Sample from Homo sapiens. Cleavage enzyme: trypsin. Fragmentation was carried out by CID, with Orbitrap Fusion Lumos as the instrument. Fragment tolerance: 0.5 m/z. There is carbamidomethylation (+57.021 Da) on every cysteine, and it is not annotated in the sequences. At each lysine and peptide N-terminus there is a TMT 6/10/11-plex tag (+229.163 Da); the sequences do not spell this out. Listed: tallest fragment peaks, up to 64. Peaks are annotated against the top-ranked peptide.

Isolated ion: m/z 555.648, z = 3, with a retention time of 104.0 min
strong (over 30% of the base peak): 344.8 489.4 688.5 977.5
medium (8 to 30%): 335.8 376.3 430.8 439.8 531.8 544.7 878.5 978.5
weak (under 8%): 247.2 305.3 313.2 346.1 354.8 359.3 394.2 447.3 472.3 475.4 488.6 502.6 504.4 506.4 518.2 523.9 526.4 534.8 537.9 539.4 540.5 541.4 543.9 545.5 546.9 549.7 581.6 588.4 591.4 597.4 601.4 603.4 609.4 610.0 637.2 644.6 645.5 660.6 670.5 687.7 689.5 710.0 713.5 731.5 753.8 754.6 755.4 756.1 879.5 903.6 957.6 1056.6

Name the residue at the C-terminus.
K (lysine).

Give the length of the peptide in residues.
Residues: 11.

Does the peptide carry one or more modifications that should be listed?
No, nothing to report.

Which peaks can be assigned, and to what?
344.8: y4²⁺
359.3: y1-NH3
376.3: y1
394.2: y5²⁺
430.8: b6-H2O²⁺
439.8: b6²⁺
489.4: b7²⁺
504.4: y2
537.9: b8²⁺
591.4: y3
603.4: y9²⁺
645.5: b10²⁺
670.5: y4-H2O
688.5: y4
689.5: y4 isotope
731.5: b5
878.5: b6
879.5: b6 isotope
977.5: b7
978.5: b7 isotope

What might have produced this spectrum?
DDALSFVPSQK (99%)

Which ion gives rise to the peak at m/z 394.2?
Peak at m/z 394.2, assigned y5²⁺: the last 5 residues (VPSQK), charge 2+.